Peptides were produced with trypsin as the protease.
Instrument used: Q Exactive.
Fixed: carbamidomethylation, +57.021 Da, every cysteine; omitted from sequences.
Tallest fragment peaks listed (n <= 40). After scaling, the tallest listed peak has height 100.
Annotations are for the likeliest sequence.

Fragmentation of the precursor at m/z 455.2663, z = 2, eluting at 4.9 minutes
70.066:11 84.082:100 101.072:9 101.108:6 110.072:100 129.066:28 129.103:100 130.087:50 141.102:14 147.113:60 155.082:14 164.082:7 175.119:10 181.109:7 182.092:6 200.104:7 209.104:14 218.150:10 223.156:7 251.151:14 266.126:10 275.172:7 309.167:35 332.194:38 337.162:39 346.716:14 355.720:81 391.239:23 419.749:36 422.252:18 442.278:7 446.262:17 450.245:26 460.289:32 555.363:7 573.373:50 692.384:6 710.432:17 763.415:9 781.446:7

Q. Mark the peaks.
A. 147.113 y1; 218.150 y2; 275.172 y3; 332.194 y4; 460.289 y5; 573.373 y6; 710.432 y7; 355.720 y7++; 391.239 y8++; 419.749 y9++; 129.066 b2; 200.104 b3; 337.162 b4; 450.245 b5; 692.384 b8; 763.415 b9; 129.103 y1-H2O; 130.087 y1-NH3; 182.092 b3-H2O; 101.072 a2; 309.167 a4; 422.252 a5; 446.262 prec-H2O++; 181.109 int(AH-CO); 209.104 int(AH); 223.156 int(HL-CO); 251.151 int(HL); 266.126 int(GAH); 84.082 immonium K-NH3; 101.108 immonium K; 110.072 immonium H

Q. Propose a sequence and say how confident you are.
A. AGAHLKGGAK, 99%